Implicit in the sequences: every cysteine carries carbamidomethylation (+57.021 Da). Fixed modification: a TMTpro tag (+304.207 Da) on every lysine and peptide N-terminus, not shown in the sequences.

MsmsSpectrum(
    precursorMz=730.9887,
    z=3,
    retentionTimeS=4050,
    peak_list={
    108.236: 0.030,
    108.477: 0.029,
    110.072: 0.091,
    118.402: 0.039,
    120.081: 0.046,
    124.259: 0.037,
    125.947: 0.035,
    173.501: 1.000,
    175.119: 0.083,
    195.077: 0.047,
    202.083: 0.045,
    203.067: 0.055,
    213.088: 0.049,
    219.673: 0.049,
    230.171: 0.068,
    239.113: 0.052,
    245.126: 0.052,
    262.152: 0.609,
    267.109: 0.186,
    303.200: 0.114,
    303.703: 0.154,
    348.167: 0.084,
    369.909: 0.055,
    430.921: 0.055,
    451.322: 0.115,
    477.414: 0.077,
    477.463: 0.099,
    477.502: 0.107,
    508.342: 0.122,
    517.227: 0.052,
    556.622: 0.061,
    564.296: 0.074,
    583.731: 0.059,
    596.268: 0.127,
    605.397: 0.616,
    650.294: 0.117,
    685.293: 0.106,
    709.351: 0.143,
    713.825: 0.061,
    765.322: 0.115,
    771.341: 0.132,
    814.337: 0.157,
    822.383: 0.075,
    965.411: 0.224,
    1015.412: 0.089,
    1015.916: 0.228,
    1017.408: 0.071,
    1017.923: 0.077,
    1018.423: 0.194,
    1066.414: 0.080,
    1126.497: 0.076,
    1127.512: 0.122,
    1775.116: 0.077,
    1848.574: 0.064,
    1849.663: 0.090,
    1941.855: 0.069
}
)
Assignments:
| m/z | ion |
|---|---|
| 175.119 | y1 +R |
| 262.152 | y2 +S |
| 650.294 | y5 +LCD |
| 765.322 | y6 +D |
| 1066.414 | y9 +GED |
| 685.293 | y11^2 +FR |
| 814.337 | y13^2 +EE |
| 564.296 | b3 +SGD |
| 822.383 | b5 +EE |
| 713.825 | b10^2 |
| 771.341 | b11^2 +D |
| 965.411 | b14^2 +LCD |
| 245.126 | y2-NH3 |
| 120.081 | imm(F) |
Assignment: SGDEEFRGEDDLCDSR [0.90]
PTMs: only the fixed ones | Precursor mass error: -0.6 ppm | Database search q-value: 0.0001 | Protein's organism: Mus musculus | Order not shown by the fragments: S1-D3, F6-R7, G8-D10, L12-D14

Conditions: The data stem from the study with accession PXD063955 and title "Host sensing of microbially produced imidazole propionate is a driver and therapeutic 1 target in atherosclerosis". This one is from Mus musculus. Digest: trypsin. Fragmentation: HCD; instrument: Orbitrap Fusion.